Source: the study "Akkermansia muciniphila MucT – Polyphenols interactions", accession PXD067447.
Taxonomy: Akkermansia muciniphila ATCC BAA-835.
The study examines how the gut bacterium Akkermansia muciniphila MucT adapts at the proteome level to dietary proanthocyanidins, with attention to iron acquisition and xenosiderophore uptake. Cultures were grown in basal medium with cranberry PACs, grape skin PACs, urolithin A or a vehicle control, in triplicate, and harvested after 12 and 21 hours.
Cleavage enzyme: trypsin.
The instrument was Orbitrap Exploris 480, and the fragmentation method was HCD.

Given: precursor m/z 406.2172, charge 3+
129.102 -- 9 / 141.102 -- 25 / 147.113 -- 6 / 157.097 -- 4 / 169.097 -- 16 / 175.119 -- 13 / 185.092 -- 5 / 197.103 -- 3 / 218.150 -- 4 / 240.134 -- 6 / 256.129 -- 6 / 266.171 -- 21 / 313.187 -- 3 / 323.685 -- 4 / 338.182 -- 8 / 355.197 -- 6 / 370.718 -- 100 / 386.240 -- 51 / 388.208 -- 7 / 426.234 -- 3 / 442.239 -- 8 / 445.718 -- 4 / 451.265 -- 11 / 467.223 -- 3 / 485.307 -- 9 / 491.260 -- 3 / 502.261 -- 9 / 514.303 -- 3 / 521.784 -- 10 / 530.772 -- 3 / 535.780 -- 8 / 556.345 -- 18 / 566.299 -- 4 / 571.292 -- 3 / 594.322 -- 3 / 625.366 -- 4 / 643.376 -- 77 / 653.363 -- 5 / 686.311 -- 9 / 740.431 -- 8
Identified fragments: 175.119 (y_1+) | 197.103 (b_2-NH3+) | 266.171 (y_4++) | 323.685 (y_5++) | 388.208 (y_6++) | 442.239 (b_4+) | 445.718 (y_7++) | 502.261 (y_8++) | 514.303 (y_4-NH3+) | 686.311 (b_6+)
Assignment: GRIDEDSIRR
Conf.: 0.99
Modified residues: none
Elemental formula: C48H85N19O18
Mass error: -1.8 ppm
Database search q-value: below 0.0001
Protein match: DNA primase (dnaG, B2UM01)
Protein positions: 2-11
Organism: Akkermansia muciniphila
Observed mass: 1215.630 Da
Residues whose order the peaks leave open: G1-R2, S7-R9